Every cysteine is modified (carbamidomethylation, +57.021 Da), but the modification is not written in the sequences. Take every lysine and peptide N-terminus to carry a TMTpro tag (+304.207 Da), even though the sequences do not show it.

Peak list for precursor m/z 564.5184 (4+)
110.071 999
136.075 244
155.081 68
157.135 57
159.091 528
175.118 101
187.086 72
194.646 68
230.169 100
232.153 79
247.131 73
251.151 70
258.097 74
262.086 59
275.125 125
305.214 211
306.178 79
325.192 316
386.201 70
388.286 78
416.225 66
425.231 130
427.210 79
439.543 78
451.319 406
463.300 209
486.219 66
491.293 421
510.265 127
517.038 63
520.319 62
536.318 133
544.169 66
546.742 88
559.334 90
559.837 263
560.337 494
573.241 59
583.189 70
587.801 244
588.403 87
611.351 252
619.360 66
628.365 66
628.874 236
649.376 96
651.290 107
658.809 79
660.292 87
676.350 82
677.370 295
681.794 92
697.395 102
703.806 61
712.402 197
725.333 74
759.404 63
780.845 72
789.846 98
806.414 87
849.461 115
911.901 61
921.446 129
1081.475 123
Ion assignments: 451.319 = y1 +K; 611.351 = y2 +C; 306.178 = y2^2+; 712.402 = y3 +T; 849.461 = y4 +H; 425.231 = y4^2+; 587.801 = y7^2+ +HTS; 725.333 = y9^2+ +DC; 789.846 = y10^2+ +E; 491.293 = b1 +W; 677.370 = b2 +W; 806.414 = b3 +E; 921.446 = b4 +D; 1081.475 = b5 +C; 660.292 = b7^2+ +HT; 703.806 = b8^2+ +S; 416.225 = y4-H2O^2+; 510.265 = y6-H2O^2+; 658.809 = y8-H2O^2+; 780.845 = y10-H2O^2+; 651.290 = b7-H2O^2+; 463.300 = a1; 649.376 = a2; 262.086 = internal-TC; 110.071 = H immonium; 159.091 = W immonium; 305.214 = whole tag
Sequences that fit:
  WWEDCHTSHTCK, probability 99%
Theoretical neutral mass: 2254.0545 Da; Error: -4.4 ppm; Matched intensity: 57%; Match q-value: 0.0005; Protein's organism: Homo sapiens; Neutral mass: 2254.044 Da; Order not fixed by the main ion series: H6-T7

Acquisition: Source species: Homo sapiens. Sample conditions: run type: fraction series; material: spinal cord tissue; extract: high-pH reversed-phase peptide fraction; fraction: 87. Digestion: trypsin. Measured on Orbitrap Astral (HCD).